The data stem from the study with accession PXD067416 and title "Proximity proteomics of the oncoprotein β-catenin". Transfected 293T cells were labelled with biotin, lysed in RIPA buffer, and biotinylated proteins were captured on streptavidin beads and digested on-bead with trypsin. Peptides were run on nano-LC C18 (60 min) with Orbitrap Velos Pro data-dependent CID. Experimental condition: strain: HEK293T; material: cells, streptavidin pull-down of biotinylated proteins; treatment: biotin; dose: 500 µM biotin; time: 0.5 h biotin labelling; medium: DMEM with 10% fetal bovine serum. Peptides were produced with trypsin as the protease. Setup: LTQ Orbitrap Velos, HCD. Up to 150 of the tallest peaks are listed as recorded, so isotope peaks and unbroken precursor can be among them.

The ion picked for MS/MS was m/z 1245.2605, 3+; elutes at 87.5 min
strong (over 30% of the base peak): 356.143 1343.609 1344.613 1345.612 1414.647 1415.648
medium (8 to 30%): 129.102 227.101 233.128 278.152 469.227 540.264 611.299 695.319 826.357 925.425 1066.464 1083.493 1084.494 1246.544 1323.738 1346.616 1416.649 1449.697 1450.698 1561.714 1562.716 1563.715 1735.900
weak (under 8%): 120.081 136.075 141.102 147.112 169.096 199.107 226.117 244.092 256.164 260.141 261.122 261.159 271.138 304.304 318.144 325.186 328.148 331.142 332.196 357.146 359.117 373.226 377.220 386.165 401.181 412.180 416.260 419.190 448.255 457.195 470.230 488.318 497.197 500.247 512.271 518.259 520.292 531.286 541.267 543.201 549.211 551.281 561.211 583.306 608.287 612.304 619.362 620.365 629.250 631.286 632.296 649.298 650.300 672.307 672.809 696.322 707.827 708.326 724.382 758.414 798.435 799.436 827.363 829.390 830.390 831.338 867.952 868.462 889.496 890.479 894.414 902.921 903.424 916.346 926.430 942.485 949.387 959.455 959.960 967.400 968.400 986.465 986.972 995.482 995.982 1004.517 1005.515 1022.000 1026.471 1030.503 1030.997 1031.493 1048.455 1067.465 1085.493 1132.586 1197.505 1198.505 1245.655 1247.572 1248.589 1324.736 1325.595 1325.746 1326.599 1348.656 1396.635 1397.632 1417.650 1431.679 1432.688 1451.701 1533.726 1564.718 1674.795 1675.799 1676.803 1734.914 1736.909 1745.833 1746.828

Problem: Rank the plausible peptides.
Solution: MKIFVGNVDGADTTPEELAALFAPYGTVMSC(+57.02)AVMK - 90%

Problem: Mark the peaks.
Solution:
ion	m/z
y12	1343.609
y12 13C	1344.613
y12 13C2	1345.612
int(PEE)	356.143
y13	1414.647
y13 13C	1415.648
y14	1561.714
y14 13C	1562.716
y13 13C2	1416.649
b14	1449.697
int(PEEL)	469.227
y1-H2O	129.102
y7	826.357
b14 13C	1450.698
y10	1083.493
y6	695.319
int(PE)	227.101
int(PEELA)	540.264
y14 13C2	1563.715
y12 13C3	1346.616
int(PEELAA)	611.299
y10 13C	1084.494
y10-NH3	1066.464
y2	278.152
y8	925.425
y5	608.287
b16	1675.799
b2	260.141
immonium F	120.081
y12 2+	672.307
y1	147.112
b5	619.362
b14-H2O	1431.679
y10-NH3 13C	1067.465
int(PYGTVM)	649.298
y9	1026.471
b16-H2O 2+	829.390
b9	1004.517
b8	889.496
b14-H2O 13C	1432.688
y6 13C	696.322
b14 13C2	1451.701
b20 2+ 13C	1030.997
y12 2+ 13C	672.809
y12-H2O	1325.595
b17 2+	902.921
int(IF)	261.159
int(PYGTV)	518.259
y15	1674.795
y8 13C	926.430
y16	1745.833
int(VGN)	271.138
y10 13C2	1085.493
b18 2+	959.455
int(TP)	199.107
b19-NH3 2+ 13C	986.972
y7 13C	827.363
y13 13C3	1417.650
y12-H2O 13C	1326.599
int(PEE) 13C	357.146
int(TPE)	328.148
int(KIFV)	488.318
y16 13C	1746.828
int(ALF)	332.196
int(GNVD)	386.165
int(PEEL) 13C	470.230
y2-NH3	261.122
immonium Y	136.075
b16 13C	1676.803
y13 2+	707.827
y3	377.220
y14 13C3	1564.718
b17 2+ 13C	903.424
b20 2+	1030.503
b19-NH3 2+	986.465
b11	1132.586
int(PYGT)	419.190
int(LAA)	256.164
b13	1348.656
b3	373.226
b18 2+ 13C	959.960
int(AP-CO)	141.102
int(PEELA) 13C	541.267
int(PYG)	318.144
b9 13C	1005.515
y4	448.255
int(AP)	169.096
y13-NH3	1397.632
b4	520.292
int(PEELAA) 13C	612.304
b5 13C	620.365
b20 2+ 13C2	1031.493
int(PYGTVM) 13C	650.300
y13 2+ 13C	708.326
y13-H2O	1396.635
int(DGA)	244.092
b17-NH3 2+	894.414
int(DGAD)	359.117
int(C(+57.02)AV)	331.142

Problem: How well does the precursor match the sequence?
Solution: The theoretical m/z is 1245.2710, which gives an error of -8.4 ppm.

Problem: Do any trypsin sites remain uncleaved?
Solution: After K2; 1 in total.

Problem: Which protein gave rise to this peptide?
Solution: RNA-binding protein 14 (RBM14, Q96PK6), residues 1 to 35.

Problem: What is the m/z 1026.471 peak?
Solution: The ion at m/z 1026.471 is y9, corresponding to the last 9 residues (TVMSCAVMK), charge 1+.